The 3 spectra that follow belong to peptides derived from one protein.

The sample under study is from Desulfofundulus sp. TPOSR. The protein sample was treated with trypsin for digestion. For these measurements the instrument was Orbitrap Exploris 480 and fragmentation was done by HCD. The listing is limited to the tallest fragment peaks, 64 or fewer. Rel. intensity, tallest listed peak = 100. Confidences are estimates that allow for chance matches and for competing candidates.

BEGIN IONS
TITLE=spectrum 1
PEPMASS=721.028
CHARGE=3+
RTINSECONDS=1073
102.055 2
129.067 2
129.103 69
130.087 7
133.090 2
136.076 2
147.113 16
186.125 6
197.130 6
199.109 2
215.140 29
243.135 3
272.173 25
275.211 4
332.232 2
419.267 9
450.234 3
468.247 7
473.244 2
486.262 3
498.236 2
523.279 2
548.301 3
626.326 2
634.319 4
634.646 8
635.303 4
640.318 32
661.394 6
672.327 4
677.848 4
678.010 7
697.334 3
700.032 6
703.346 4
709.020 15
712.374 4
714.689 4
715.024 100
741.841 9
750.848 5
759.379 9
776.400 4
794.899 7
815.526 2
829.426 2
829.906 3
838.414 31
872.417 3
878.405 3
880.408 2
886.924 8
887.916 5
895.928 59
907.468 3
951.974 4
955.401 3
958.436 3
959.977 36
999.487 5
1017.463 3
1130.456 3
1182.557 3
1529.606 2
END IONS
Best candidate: EIKDSAYRYQMDIESGKK
Reliability: 0.99
Assigned peaks: 147.113 y1 +K, 275.211 y2 +K, 332.232 y3 +G, 419.267 y4 +S, 548.301 y5 +E, 661.394 y6 +I, 907.468 y8 +MD, 677.848 y11++ +RYQ, 759.379 y12++ +Y, 794.899 y13++ +A, 838.414 y14++ +S, 895.928 y15++ +D, 959.977 y16++ +K, 640.318 y16+++, 243.135 b2 +EI, 486.262 b4 +KD, 750.848 b12++, 129.103 y1-H2O, 130.087 y1-NH3, 829.906 y14-NH3++, 886.924 y15-H2O++, 468.247 b4-H2O, 626.326 b6-H2O, 473.244 b8-H2O++, 741.841 b12-H2O++, 999.487 b17-NH3++, 102.055 a1, 215.140 a2, 715.024 prec-H2O+++, 186.125 int GK, 136.076 imm(Y)

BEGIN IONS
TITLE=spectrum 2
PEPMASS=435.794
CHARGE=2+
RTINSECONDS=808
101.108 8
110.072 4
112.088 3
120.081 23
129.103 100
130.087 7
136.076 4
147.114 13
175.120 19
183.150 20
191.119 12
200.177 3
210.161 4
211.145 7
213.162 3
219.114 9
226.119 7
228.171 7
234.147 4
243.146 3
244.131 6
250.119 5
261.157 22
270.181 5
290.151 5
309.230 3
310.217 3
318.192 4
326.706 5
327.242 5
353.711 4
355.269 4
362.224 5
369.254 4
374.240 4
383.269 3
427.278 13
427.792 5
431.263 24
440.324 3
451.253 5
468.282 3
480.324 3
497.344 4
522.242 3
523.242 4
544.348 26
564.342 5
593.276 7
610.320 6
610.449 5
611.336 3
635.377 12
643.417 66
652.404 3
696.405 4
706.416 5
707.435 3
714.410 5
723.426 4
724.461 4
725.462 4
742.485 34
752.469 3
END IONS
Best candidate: KVVIGINK
Reliability: 0.99
Assigned peaks: 147.114 y1 +K, 261.157 y2 +N, 374.240 y3 +I, 431.263 y4 +G, 544.348 y5 +I, 643.417 y6 +V, 742.485 y7 +V, 228.171 b2 +KV, 327.242 b3 +V, 440.324 b4 +I, 497.344 b5 +G, 129.103 y1-H2O, 130.087 y1-NH3, 243.146 y2-H2O, 244.131 y2-NH3, 725.462 y7-NH3, 210.161 b2-H2O, 211.145 b2-NH3, 309.230 b3-H2O, 310.217 b3-NH3, 480.324 b5-NH3, 101.108 a1, 200.177 a2, 427.278 prec-NH3++, 213.162 int VI, 270.181 int VIG, 369.254 int VVIG, 383.269 int VIGI

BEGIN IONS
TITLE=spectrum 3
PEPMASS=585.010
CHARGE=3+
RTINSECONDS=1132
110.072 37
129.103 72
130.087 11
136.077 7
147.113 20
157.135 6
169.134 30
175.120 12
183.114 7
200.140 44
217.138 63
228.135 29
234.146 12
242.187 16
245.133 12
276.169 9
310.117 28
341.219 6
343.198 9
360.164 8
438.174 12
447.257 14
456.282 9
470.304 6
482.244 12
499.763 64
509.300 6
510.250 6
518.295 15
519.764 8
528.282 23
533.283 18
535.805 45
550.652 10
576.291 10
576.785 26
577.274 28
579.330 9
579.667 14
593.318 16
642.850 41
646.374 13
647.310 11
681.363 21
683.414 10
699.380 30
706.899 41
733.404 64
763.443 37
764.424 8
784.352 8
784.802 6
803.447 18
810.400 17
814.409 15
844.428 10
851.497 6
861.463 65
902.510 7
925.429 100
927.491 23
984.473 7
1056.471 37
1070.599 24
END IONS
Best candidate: NLLKVDPAVAERQTAK
Reliability: 0.90
Assigned peaks: 147.113 y1 +K, 447.257 y4 +QTA, 803.447 y7 +AER, 902.510 y8 +V, 1070.599 y10 +PA, 535.805 y10++, 593.318 y11++ +D, 642.850 y12++ +V, 706.899 y13++ +K, 763.443 y14++ +L, 509.300 y14+++, 228.135 b2 +NL, 341.219 b3 +L, 683.414 b6 +KVD, 851.497 b8 +PA, 129.103 y1-H2O, 130.087 y1-NH3, 200.140 a2, 579.330 prec-NH3+++, 343.198 int KVD, 456.282 int LKVD, 579.667 prec-NH3+++ 13C
Probable co-eluting peptide: DGHQSLWATR, 2+, precursor 585.79. Ions: 175.120 y1, 276.169 y2, 310.117 b3, 438.174 b4, 533.283 y4, 646.374 y5, 733.404 y6, 861.463 y7

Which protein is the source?
methylmalonyl-CoA mutase (SAMN02745219_00420, A0A1M6BJS7, Desulfofundulus thermosubterraneus).

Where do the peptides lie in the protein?
EIKDSAYRYQMDIESGKK (443-460), KVVIGINK (460-467), NLLKVDPAVAERQTAK (477-492).

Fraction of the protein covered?
7% of the sequence (41 out of 556 residues).